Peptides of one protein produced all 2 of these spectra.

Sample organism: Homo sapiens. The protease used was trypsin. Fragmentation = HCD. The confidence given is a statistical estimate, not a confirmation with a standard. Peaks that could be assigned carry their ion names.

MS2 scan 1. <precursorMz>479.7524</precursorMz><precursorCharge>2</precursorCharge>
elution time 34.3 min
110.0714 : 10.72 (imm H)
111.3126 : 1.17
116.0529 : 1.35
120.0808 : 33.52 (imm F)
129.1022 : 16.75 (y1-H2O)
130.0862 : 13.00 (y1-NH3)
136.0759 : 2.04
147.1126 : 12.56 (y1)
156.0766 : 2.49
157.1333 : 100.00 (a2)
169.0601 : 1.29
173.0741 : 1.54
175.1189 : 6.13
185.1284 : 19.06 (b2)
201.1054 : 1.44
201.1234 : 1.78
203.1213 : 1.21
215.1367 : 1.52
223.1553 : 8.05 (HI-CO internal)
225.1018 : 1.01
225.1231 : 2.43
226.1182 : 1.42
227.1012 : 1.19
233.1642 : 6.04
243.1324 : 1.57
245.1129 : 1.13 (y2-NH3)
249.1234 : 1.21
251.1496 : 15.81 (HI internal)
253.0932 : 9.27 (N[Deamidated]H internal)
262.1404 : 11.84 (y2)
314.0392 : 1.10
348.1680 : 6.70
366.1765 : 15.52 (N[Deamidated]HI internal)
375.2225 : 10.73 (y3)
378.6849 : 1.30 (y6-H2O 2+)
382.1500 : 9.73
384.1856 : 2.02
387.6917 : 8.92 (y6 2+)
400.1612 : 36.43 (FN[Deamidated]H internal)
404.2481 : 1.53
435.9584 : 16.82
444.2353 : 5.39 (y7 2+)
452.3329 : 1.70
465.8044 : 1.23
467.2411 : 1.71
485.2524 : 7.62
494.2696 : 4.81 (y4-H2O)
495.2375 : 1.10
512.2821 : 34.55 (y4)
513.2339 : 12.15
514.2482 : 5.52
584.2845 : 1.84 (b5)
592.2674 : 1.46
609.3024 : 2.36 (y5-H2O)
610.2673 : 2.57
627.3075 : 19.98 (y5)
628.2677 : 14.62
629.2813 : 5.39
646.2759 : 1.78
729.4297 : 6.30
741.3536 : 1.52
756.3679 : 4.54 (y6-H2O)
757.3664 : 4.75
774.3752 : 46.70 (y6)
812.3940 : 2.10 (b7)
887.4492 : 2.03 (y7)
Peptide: ALFN[Deamidated]HIDK - very strong

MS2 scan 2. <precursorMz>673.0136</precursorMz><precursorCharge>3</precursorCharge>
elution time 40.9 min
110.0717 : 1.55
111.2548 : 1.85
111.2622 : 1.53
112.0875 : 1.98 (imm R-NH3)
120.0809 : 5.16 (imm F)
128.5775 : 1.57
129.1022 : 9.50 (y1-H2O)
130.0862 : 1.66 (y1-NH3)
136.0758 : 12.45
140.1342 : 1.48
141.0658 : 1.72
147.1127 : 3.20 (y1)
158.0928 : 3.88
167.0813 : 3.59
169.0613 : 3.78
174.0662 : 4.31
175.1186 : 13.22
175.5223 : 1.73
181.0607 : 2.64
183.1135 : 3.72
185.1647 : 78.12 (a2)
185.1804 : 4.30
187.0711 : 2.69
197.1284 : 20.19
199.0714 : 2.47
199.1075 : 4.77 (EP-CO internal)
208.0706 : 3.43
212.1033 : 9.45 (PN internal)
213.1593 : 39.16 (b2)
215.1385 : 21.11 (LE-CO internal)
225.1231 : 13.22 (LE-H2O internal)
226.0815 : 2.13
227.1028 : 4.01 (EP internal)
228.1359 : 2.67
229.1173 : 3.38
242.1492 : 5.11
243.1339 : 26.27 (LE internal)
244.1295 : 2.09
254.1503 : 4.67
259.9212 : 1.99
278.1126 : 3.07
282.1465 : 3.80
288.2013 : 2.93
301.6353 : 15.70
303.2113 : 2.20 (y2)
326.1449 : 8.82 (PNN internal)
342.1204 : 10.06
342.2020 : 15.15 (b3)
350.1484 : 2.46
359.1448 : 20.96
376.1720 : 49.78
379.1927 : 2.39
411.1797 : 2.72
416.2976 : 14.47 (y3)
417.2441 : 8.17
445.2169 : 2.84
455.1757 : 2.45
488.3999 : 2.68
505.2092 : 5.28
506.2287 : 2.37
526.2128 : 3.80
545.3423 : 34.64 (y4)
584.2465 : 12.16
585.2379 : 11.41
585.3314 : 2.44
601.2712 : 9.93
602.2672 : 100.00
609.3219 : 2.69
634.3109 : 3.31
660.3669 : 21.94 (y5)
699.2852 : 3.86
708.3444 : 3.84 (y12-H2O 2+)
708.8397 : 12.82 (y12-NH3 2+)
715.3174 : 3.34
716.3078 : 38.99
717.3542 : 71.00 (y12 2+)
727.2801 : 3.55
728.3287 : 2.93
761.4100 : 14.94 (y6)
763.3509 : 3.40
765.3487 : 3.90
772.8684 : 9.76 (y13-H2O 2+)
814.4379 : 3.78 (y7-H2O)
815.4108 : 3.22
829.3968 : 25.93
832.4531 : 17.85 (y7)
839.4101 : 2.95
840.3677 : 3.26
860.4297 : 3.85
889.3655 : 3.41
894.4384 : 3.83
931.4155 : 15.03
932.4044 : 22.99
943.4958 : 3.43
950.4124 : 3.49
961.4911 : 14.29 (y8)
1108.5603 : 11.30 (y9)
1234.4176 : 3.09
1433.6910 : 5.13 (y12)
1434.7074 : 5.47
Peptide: VLELEPNNFEATN[Deamidated]ELRK - very strong

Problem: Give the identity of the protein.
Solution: RNA polymerase II-associated protein 3 (RPAP3, Q9H6T3).

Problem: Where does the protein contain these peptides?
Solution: VLELEPNNFEATNELRK (227-243), ALFNHIDK (641-648).

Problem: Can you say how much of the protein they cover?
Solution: They cover 4% of the protein, 25 of its 665 residues.